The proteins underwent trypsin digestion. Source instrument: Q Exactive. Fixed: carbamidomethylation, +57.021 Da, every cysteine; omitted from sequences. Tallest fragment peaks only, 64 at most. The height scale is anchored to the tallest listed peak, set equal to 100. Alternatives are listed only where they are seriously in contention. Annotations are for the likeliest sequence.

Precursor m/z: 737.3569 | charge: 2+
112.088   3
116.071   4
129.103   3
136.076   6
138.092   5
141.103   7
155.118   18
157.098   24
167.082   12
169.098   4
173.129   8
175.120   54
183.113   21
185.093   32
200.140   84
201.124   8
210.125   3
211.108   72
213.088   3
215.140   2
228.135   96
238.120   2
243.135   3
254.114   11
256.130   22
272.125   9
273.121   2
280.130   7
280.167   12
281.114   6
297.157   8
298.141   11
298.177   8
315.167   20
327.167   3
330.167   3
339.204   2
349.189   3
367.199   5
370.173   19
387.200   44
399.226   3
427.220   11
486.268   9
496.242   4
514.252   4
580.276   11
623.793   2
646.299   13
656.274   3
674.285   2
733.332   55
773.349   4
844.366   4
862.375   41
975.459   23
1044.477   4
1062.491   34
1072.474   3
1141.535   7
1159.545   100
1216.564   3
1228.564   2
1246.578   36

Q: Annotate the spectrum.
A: y1 +R at 175.12 | y3 +PD at 387.20 | y4 +V at 486.27 | y5 +C at 646.30 | y6 +S at 733.33 | y7 +E at 862.38 | y8 +L at 975.46 | y9 +S at 1062.49 | y10 +P at 1159.55 | y10(2+) at 580.28 | y11 +S at 1246.58 | y11(2+) at 623.79 | b2 +NL at 228.14 | b3 +S at 315.17 | y2-NH3 at 273.12 | y3-NH3 at 370.17 | y7-H2O at 844.37 | y9-H2O at 1044.48 | y10-H2O at 1141.54 | y11-H2O at 1228.56 | b2-H2O at 210.13 | b2-NH3 at 211.11 | b3-H2O at 297.16 | b3-NH3 at 298.14 | a2 at 200.14 | internal-SP-CO at 157.10 | internal-SP-H2O at 167.08 | internal-LS-CO at 173.13 | internal-LS-H2O at 183.11 | internal-SP at 185.09 | internal-LS at 201.12 | internal-PD at 213.09 | internal-LE-CO at 215.14 | internal-LE at 243.14 | internal-SPS-H2O at 254.11 | internal-SPS at 272.13 | internal-LSP-H2O at 280.17 | internal-LSP at 298.18 | internal-SLE at 330.17 | internal-PSLE at 427.22 | internal-PSLES at 514.25 | internal-PSLESC at 674.29 | immonium R-NH3 at 112.09

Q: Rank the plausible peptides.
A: NLSPSLESCVPDR 99%

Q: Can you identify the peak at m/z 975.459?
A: Peak m/z 975.459 -> y8: the last 8 residues (LESCVPDR), charge 1+.

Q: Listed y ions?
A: y1, y3, y4, y5, y6, y7, y8, y9, y10 and y11.

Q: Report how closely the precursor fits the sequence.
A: Since the calculated m/z is 737.3537, the error works out to +4.3 ppm.

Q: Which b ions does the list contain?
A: b2 and b3.